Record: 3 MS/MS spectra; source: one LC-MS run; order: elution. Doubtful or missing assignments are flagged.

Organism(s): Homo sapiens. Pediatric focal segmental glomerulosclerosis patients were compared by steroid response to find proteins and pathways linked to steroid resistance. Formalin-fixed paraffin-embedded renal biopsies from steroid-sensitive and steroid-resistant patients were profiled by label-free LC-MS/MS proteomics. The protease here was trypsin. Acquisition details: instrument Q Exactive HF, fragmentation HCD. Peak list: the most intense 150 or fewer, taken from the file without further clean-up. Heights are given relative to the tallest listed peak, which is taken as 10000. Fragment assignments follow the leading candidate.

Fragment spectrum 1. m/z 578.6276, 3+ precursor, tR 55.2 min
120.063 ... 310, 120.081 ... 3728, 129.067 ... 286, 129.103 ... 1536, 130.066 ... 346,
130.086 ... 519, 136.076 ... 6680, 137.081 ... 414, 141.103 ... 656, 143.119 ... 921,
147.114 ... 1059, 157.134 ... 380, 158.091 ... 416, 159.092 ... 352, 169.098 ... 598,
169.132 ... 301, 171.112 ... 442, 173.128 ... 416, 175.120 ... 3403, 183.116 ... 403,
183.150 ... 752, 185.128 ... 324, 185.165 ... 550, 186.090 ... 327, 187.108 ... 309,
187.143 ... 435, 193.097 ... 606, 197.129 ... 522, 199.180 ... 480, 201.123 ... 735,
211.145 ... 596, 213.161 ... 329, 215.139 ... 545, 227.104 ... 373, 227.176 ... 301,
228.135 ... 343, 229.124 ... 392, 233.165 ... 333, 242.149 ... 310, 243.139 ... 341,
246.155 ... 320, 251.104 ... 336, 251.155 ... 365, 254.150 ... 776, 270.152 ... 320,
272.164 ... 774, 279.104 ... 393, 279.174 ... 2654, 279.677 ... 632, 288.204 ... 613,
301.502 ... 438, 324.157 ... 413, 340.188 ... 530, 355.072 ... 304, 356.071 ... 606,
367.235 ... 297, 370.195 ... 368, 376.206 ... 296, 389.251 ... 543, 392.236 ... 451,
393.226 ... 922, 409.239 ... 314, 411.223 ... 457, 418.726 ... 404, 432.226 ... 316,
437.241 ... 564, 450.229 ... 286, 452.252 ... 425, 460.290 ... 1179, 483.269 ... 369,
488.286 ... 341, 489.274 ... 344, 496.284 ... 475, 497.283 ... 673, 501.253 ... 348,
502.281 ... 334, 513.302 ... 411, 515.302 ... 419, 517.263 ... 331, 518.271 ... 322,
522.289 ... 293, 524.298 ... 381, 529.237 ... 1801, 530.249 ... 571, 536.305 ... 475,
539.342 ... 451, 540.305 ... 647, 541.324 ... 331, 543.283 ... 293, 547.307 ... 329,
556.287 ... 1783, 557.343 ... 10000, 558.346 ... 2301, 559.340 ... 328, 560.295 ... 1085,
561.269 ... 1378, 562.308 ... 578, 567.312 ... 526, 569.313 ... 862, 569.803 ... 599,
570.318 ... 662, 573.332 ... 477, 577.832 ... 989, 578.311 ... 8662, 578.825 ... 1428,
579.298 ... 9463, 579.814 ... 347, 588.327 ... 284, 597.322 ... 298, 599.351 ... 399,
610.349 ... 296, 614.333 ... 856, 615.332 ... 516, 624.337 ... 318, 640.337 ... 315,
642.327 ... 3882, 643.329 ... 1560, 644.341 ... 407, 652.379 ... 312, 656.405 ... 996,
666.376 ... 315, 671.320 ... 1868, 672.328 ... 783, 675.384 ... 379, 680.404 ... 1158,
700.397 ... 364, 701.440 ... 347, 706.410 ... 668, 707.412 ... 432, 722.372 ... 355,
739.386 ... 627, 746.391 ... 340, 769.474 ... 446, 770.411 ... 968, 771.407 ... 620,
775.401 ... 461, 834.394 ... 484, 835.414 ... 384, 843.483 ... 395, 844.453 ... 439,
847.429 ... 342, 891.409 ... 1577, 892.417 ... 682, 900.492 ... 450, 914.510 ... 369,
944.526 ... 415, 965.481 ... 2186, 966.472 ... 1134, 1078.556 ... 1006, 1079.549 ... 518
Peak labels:
- 175.12: y1
- 246.16: y2
- 393.23: y3
- 556.29: y4
- 671.32: y5
- 834.39: y6
- 891.41: y7
- 254.15: b2
- 367.24: b3
- 496.28: b4
- 567.31: b5
- 680.40: b6
- 843.48: b7
- 900.49: b8
- 158.09: y1-NH3
- 376.21: y3-NH3
- 129.10: a1
- 340.19: int(PLE)
- 120.08: imm(F)
- 136.08: imm(Y)
- 137.08: imm(Y) iso1
- 672.33: y5 iso1
- 892.42: y7 iso1
Candidate peptides: {"K[+27.9949]PLEALYGYDYFAR": "weak"}
Precursor neutral mass: 1732.861 Da

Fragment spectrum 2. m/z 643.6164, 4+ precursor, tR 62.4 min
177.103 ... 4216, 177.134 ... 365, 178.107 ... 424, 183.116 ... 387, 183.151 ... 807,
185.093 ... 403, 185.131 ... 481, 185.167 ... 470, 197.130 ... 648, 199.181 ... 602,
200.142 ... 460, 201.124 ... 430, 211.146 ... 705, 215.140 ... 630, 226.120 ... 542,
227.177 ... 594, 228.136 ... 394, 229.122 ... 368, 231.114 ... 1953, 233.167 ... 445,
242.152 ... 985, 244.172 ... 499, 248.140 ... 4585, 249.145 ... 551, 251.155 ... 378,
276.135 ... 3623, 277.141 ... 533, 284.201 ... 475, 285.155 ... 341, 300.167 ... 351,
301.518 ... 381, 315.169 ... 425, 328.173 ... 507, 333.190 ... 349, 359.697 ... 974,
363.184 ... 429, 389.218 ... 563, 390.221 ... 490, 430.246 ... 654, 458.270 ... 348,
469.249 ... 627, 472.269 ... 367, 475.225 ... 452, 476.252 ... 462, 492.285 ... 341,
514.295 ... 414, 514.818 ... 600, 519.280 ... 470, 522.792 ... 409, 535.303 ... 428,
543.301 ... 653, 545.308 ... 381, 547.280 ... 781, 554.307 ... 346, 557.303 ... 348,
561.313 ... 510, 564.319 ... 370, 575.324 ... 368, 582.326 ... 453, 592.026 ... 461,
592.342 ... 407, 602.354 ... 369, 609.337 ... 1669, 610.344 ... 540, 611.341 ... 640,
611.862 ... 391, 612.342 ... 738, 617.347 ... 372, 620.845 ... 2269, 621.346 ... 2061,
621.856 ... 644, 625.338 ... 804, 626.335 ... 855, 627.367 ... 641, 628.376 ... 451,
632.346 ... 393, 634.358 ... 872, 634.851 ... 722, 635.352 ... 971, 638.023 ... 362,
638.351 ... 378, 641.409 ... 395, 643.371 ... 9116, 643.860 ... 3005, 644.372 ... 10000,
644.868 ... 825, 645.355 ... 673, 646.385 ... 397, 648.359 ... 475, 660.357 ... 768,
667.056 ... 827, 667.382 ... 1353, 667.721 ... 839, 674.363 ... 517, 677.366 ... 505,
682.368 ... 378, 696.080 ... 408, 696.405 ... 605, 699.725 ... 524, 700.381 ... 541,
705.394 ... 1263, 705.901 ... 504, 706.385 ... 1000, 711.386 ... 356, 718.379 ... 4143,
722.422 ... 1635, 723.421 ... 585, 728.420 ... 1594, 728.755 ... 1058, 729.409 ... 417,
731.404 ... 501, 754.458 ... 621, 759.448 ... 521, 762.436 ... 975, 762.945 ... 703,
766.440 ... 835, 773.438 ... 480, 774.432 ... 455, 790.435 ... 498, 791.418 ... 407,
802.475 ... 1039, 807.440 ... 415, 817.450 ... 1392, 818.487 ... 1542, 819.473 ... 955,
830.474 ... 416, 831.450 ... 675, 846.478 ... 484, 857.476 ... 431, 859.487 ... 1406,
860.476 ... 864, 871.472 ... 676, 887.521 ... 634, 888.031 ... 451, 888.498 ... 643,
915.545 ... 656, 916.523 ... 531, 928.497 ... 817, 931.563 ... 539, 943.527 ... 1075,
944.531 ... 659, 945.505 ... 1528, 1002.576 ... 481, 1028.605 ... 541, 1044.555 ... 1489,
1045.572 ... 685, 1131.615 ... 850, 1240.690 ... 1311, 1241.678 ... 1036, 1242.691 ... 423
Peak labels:
- 333.19: y3
- 609.34: y5
- 722.42: y6
- 859.49: y7
- 430.25: y7++
- 1044.56: y9
- 522.79: y9++
- 1240.69: y11
- 620.85: y11++
- 762.44: y14++
- 887.52: y16++
- 667.06: y18+++
- 728.42: y20+++
- 276.14: b2
- 389.22: b3
- 617.35: b17+++
- 705.39: y6-NH3
- 612.34: y11-NH3++
- 706.39: b13-NH3++
- 916.52: b17-H2O++
- 177.10: a1
- 248.14: a2
- 284.20: int(ILG)
- 285.16: int(VGQ)
- 178.11: a1 iso1
- 249.15: a2 iso1
- 277.14: b2 iso1
- 610.34: y5 iso1
- 621.35: y11++ iso1
- 723.42: y6 iso1
- 728.76: y20+++ iso1
- 888.03: y16++ iso1
Candidate peptides: {"[+57.0215]-FALPSPQHILGLPVGQHIYLSAR": "very weak"}
Precursor neutral mass: 2570.436 Da

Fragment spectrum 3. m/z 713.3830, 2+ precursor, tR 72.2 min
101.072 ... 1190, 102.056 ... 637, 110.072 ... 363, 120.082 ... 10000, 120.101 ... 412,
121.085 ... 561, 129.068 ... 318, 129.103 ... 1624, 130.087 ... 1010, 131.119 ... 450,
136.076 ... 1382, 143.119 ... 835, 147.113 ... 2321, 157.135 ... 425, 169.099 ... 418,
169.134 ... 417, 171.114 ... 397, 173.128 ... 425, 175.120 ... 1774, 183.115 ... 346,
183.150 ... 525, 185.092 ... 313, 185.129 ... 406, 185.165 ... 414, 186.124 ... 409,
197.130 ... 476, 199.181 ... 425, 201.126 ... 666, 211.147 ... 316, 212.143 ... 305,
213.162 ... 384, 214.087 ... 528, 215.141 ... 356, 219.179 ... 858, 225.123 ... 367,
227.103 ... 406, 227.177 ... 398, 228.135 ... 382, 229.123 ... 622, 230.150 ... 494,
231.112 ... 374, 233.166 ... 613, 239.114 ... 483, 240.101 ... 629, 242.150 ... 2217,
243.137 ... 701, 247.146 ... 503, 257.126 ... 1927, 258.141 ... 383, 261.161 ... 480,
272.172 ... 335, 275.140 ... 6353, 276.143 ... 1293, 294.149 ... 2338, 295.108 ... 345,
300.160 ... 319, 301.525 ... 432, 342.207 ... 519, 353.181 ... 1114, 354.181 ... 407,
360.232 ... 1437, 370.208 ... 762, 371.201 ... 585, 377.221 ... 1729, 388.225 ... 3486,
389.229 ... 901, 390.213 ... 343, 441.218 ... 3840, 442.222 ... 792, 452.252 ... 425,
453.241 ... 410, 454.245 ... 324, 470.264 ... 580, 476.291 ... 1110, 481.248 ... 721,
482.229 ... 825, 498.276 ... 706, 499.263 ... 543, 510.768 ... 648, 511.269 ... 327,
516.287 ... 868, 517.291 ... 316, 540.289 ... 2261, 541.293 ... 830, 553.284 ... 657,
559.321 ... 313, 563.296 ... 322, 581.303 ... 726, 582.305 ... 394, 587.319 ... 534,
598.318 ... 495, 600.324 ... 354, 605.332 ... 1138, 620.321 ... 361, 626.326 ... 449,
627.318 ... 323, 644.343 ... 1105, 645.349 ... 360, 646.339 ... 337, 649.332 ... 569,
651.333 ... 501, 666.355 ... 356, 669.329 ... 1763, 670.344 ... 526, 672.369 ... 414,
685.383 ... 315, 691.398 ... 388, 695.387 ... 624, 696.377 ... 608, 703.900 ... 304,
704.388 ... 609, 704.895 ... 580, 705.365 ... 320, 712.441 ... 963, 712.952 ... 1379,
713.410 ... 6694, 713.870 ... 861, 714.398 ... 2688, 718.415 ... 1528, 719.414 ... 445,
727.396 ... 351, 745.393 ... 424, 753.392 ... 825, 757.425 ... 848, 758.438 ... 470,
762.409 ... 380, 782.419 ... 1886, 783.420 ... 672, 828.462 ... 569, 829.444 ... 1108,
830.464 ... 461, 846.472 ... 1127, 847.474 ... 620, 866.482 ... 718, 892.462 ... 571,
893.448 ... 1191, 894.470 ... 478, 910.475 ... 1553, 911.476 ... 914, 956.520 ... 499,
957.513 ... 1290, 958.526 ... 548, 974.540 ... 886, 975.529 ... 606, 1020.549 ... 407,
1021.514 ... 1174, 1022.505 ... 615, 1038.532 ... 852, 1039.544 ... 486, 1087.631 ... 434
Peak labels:
- 147.11: y1
- 294.15: y2
- 441.22: y3
- 540.29: y4
- 669.33: y5
- 782.42: y6
- 910.48: y7
- 1038.53: y8
- 275.14: b2
- 388.23: b3
- 516.29: b4
- 644.34: b5
- 757.43: b6
- 129.10: y1-H2O
- 130.09: y1-NH3
- 230.15: y2-CH4SO
- 377.22: y3-CH4SO
- 476.29: y4-CH4SO
- 605.33: y5-CH4SO
- 718.42: y6-CH4SO
- 846.47: y7-CH4SO
- 892.46: y7-H2O
- 893.45: y7-NH3
- 974.54: y8-CH4SO
- 1021.51: y8-NH3
- 510.77: y8-H2O++
- 257.13: b2-H2O
- 498.28: b4-H2O
- 626.33: b5-H2O
- 627.32: b5-NH3
- 247.15: a2
- 360.23: a3
- 215.14: int(LE-CO)
- 225.12: int(LE-H2O)
- 233.17: int(FL-CO)
- 242.15: int(LQ)
- 243.14: int(LE)
- 261.16: int(FL)
- 370.21: int(LQQ)
- 470.26: int(QLEV)
- 101.07: imm(Q)
- 102.06: imm(E)
- 120.08: imm(F)
- 121.09: imm(F) iso1
- 276.14: b2 iso1
- 389.23: b3 iso1
- 442.22: y3 iso1
- 511.27: y8-H2O++ iso1
- 517.29: b4 iso1
- 541.29: y4 iso1
- 645.35: b5 iso1
- 719.41: y6-CH4SO iso1
- 783.42: y6 iso1
- 847.47: y7-CH4SO iso1
- 911.48: y7 iso1
- 1039.54: y8 iso1
Candidate peptides: {"[+27.9949]-VFLQQLEVFM[+15.9949]K": "strong"}
Monoisotopic mass: 1424.7374 Da
Intensity explained: 56%
Cleavages seen: 9 of 10
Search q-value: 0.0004
Precursor neutral mass: 1424.751 Da
Order not shown by the fragments: V1-F2